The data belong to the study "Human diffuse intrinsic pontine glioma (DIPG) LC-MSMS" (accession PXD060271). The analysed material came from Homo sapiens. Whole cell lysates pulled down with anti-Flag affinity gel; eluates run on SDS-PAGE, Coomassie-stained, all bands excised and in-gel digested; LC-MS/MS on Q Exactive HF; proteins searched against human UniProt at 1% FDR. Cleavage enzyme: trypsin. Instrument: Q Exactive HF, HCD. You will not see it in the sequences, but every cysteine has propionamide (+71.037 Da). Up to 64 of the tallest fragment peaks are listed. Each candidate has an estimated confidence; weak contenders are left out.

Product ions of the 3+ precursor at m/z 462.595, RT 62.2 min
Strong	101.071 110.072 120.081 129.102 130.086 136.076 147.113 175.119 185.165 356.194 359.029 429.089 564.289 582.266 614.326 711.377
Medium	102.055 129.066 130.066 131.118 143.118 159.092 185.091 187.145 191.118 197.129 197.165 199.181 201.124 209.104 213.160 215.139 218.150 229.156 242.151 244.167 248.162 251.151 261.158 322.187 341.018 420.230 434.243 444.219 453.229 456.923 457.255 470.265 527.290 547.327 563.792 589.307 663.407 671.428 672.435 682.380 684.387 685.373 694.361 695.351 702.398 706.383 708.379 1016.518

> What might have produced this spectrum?
KIQFNAHIWTK, probability 99%

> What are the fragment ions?
m/z 129.102: y(1)-18
m/z 120.081: imm. F
m/z 110.072: imm. H
m/z 147.113: y(1)
m/z 130.086: y(1)-17
m/z 101.071: imm. Q
m/z 564.289: y(9)-17(2+)
m/z 434.243: y(3)
m/z 322.187: int AHI
m/z 248.162: y(2)
m/z 563.792: y(9)-18(2+)
m/z 420.230: b(7)(2+)
m/z 547.327: y(4)
m/z 159.092: imm. W
m/z 684.387: y(5)
m/z 685.373: b(6)-17
m/z 702.398: b(6)
m/z 457.255: parent-17(3+) iso1
m/z 456.923: parent-17(3+)

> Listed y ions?
y1, y2, y3, y4 and y5.

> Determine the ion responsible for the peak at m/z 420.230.
Peak m/z 420.230 -> b(7)(2+): the first 7 residues (KIQFNAH), charge 2+.

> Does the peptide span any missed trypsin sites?
The enzyme failed to cut after K1, giving a count of 1.